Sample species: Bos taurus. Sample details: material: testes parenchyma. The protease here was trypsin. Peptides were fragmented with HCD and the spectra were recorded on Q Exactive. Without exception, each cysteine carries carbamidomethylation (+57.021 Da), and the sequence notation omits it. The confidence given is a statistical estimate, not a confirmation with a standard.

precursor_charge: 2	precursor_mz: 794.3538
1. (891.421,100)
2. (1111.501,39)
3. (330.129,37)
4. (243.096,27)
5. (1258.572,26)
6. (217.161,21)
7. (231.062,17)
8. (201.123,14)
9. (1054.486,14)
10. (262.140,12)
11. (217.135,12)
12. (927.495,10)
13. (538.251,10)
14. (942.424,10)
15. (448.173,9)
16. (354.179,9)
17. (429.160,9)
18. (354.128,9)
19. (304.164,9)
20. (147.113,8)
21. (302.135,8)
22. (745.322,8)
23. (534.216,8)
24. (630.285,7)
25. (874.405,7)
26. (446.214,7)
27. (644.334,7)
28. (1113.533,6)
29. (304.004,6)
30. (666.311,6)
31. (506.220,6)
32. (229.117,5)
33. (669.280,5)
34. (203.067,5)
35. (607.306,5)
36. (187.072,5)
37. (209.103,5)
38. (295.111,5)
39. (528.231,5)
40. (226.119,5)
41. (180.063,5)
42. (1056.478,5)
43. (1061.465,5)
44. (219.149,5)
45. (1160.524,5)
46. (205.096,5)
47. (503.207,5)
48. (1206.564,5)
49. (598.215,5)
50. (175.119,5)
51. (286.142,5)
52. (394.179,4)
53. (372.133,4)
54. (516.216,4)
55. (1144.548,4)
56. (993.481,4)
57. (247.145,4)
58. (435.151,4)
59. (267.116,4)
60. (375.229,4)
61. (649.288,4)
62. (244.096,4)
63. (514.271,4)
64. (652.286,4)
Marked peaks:
- y1 +K, 147.113
- y2 +D, 262.140
- y4 +FE, 538.251
- y5 +Q, 666.311
- y7 +PQ, 891.421
- y7++, 446.214
- y8 +Y, 1054.486
- y9 +G, 1111.501
- y10 +F, 1258.572
- b2 +DD, 231.062
- b3 +V, 330.129
- b5 +FG, 534.216
- y5-NH3, 649.288
- a2, 203.067
- a3, 302.135
- int FG, 205.096
- int VF-CO, 219.149
- int PQ, 226.119
- int VF, 247.145
- int VFG, 304.164
- int PQQ, 354.179
- int PQQFE, 630.285
What it could be:
#1 DDVFGYPQQFEDK, almost certain
Formula: C72H98N16O25
Monoisotopic mass: 1586.6889 Da
Mass error: +2.6 ppm
Bonds covered: 9 of 12
Measured neutral mass: 1586.693 Da